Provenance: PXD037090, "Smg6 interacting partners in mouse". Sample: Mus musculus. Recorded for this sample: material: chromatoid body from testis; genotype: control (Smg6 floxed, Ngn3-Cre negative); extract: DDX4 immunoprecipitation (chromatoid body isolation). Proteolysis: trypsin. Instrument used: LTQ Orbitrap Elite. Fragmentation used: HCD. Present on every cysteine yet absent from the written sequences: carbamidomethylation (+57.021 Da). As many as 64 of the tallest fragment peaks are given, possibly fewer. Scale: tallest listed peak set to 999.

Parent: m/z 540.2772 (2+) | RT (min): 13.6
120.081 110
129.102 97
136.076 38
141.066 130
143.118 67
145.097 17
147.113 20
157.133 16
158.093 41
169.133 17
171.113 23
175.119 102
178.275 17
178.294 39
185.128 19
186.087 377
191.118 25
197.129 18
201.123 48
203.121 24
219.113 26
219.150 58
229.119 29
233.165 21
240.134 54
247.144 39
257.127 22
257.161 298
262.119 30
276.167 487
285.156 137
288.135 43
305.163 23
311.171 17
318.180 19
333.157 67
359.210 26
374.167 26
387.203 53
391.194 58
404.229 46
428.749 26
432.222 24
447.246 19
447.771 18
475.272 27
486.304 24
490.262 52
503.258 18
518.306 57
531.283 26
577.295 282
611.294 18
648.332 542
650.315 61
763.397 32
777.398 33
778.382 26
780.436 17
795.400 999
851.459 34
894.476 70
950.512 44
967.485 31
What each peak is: 175.119 y1 +R, 276.167 y2 +T, 391.194 y3 +D, 490.262 y4 +V, 577.295 y5 +S, 648.332 y6 +A, 795.400 y7 +F, 894.476 y8 +V, 186.087 b3 +GGA, 285.156 b4 +V, 432.222 b5 +F, 503.258 b6 +A, 374.167 y3-NH3, 158.093 a3, 257.161 a4, 404.229 a5, 143.118 int. AV-CO, 171.113 int. AV, 191.118 int. FA-CO, 219.113 int. FA, 219.150 int. VF-CO, 247.144 int. VF, 318.180 int. AVF, 120.081 imm. F
Call: GGAVFASVDTR 99%
Chemical formula: C46H74N14O16 | Monoisotopic mass: 1078.5407 Da | Precursor error: -0.8 ppm | Intensity explained: 74% | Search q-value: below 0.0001 | Source protein: ATP-dependent RNA helicase DDX4 (Ddx4, Q61496) | Protein positions: 663-673 | Taxon: Mus musculus | Observed mass: 1078.540 Da | Order not shown by the fragments: G1-A3